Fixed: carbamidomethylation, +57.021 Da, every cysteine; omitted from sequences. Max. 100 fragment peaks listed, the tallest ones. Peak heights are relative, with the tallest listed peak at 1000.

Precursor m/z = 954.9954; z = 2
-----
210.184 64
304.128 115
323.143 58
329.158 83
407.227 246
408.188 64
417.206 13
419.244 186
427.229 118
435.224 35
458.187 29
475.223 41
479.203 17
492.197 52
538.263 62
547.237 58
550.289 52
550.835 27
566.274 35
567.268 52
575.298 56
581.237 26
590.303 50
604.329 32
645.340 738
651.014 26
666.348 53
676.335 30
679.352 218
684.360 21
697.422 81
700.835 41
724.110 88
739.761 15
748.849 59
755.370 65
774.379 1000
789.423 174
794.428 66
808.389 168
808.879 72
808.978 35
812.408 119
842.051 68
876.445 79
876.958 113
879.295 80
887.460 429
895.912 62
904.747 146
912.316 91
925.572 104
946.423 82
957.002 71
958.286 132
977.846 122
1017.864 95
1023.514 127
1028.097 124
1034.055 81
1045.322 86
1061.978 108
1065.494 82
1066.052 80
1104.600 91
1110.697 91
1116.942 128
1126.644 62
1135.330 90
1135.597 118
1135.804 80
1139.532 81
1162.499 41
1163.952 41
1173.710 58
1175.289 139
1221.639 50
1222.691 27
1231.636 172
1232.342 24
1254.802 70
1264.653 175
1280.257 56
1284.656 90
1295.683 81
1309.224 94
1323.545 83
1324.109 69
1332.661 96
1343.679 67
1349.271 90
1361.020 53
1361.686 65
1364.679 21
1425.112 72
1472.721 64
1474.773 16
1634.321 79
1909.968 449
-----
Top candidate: ASYILMEK[+86.0368]IEPEPFR - 85%; other - 15%
Theoretical neutral mass: 1907.9703 Da
Precursor mass error: +3.1 ppm
Backbone bonds with an ion: 9 of 14
Precursor neutral mass: 1907.976 Da
Residues whose order the peaks leave open: A1-Y3, L5-M6, P13-R15
Ions assigned: y_6 (774.379), y_5 (645.340), y_7 (887.460), a_4 (407.227), b_6 (679.352), y_3 (419.244), b_10 (1264.653), b_7 (808.389), b_9 (1135.597), b_3-H2O (304.128), b_11-H2O (1343.679), y_12++ (794.428), b_11 (1361.686), b_12-H2O (1472.721), int MEK[+86.0368] (475.223), b_4 (435.224), y_11 (1474.773), b_4-H2O (417.206)

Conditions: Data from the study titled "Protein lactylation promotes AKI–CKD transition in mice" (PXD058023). The sample comes from Mus musculus. Proteins were digested with trypsin. Recorded on timsTOF Pro. Note that fragments of known charge are reported as if singly charged.